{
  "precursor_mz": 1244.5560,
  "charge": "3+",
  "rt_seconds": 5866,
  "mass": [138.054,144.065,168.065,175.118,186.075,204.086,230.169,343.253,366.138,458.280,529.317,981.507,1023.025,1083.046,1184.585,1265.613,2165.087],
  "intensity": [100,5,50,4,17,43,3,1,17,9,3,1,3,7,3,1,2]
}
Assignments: ox HexNAc fragment (138.054); ox HexNAc-2H2O (168.065); ox HexNAc (204.086); ox HexNAc-H2O (186.075); ox HexHexNAc (366.138); b2+ (458.280); Y1++ (1083.046); ox HexNAc fragment (144.065); y1+ (175.118); b3+ (529.317); Y2++ (1184.585); whole tag (230.169); Y1+ (2165.087); b1+ (343.253); Y3++ (1265.613); Y0++ (981.507)
Call: [+229.1629]-LDAPTNLQFVNETDR plus an N-glycan near 1769 Da; its composition is open, taking the precursor as the M+1 isotope peak - probable

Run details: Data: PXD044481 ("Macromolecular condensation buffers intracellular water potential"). The origin of the sample is Mus musculus. Experimental condition: material: primary lung fibroblasts; tmt channels: control, hypoosmotic, hyperosmotic, low temperature, high temperature (duplicates) mixed in one run. The digestion used trypsin. The instrument was Q Exactive, and the fragmentation method was HCD.